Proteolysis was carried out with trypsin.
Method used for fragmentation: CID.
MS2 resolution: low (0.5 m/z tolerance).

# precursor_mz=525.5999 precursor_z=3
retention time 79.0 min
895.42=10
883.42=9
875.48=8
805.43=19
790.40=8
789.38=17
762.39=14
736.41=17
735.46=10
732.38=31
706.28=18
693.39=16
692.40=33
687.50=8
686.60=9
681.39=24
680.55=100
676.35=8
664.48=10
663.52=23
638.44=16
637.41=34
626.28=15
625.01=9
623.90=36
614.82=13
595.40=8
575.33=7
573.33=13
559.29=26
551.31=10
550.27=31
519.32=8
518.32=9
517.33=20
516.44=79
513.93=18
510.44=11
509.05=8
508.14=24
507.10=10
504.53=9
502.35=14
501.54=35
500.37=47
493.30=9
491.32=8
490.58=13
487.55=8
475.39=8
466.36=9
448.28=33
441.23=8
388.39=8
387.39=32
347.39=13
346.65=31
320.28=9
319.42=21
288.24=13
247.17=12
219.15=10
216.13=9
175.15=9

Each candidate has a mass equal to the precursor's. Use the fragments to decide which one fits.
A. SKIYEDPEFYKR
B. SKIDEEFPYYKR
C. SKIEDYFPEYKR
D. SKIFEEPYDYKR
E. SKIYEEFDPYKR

Choose C, SKIEDYFPEYKR. The number of matched b and y ions is 6 for A, 7 for B, 14 for C, 6 for D and 6 for E.

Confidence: secure
Identified fragments: 175.15 = y1; 216.13 = b2; 346.65 = y5^2+; 441.23 = b4-NH3; 448.28 = y3-H2O; 466.36 = y3; 559.29 = y8^2+; 573.33 = b5; 595.40 = y4; 623.90 = y9^2+; 680.55 = y10^2+; 692.40 = y5; 693.39 = y5 isotope; 736.41 = b6; 883.42 = b7